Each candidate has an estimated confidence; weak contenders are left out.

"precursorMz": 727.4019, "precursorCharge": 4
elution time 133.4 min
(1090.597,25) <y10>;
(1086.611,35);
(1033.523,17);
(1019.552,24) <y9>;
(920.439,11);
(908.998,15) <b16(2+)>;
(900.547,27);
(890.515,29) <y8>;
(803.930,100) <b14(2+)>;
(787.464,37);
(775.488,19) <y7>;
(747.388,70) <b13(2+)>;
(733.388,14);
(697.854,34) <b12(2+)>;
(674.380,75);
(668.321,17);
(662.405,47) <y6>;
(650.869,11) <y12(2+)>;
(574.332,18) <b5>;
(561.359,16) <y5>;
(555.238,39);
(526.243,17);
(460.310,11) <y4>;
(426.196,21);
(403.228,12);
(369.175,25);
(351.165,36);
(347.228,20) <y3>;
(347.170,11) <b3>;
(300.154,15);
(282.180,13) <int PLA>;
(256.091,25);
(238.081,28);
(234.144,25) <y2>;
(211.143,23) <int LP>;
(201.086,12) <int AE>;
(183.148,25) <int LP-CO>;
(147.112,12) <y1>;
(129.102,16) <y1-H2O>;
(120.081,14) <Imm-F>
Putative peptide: FAQKVPTAH[+57.0215]LEDVLPLAEDITTILSK
Match confidence: 0.60
Other contenders: FAQKVPTAHLE[+57.0215]DVLPLAEDITTILSK - 0.05
The fragments leave the site open.

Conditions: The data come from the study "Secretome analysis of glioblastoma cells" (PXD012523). The biological material was derived from Homo sapiens. Recorded for this sample: strain: LN308 glioblastoma cell line; material: conditioned medium (secretome); medium: serum-free DMEM; extract: ethanol-precipitated proteins, tryptic digest. Enzyme: trypsin. Instrument and fragmentation method: Q Exactive, HCD.